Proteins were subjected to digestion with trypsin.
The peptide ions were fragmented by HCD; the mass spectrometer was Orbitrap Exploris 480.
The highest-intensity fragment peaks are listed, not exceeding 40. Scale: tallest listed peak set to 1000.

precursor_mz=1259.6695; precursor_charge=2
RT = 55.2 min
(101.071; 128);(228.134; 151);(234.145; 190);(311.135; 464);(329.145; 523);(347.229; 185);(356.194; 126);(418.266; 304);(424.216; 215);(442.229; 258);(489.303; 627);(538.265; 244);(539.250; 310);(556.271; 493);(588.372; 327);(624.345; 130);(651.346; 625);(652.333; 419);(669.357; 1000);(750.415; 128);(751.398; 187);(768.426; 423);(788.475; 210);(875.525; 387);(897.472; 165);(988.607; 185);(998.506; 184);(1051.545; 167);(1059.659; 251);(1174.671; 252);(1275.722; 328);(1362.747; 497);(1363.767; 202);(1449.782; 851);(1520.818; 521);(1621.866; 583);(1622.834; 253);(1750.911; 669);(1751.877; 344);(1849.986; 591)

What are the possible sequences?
{"EAQLNIVETASSTDALSSLVAALSK": "secure, 99%"}

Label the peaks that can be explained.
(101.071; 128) [Q immonium];(228.134; 151) [internal LN];(234.145; 190) [y2];(311.135; 464) [b3-H2O];(329.145; 523) [b3];(347.229; 185) [y3];(356.194; 126) [internal QLN];(418.266; 304) [y4];(424.216; 215) [b4-H2O];(442.229; 258) [b4];(489.303; 627) [y5];(538.265; 244) [b5-H2O];(539.250; 310) [b5-NH3];(556.271; 493) [b5];(588.372; 327) [y6];(624.345; 130) [n/a];(651.346; 625) [b6-H2O];(652.333; 419) [b6-NH3];(669.357; 1000) [b6];(750.415; 128) [b7-H2O];(751.398; 187) [b7-NH3];(768.426; 423) [b7];(788.475; 210) [n/a];(875.525; 387) [y9];(897.472; 165) [b8];(988.607; 185) [y10];(998.506; 184) [b9];(1051.545; 167) [b10-H2O];(1059.659; 251) [n/a];(1174.671; 252) [y12];(1275.722; 328) [y13];(1362.747; 497) [y14];(1363.767; 202) [n/a];(1449.782; 851) [y15];(1520.818; 521) [y16];(1621.866; 583) [y17];(1622.834; 253) [n/a];(1750.911; 669) [y18];(1751.877; 344) [n/a];(1849.986; 591) [y19]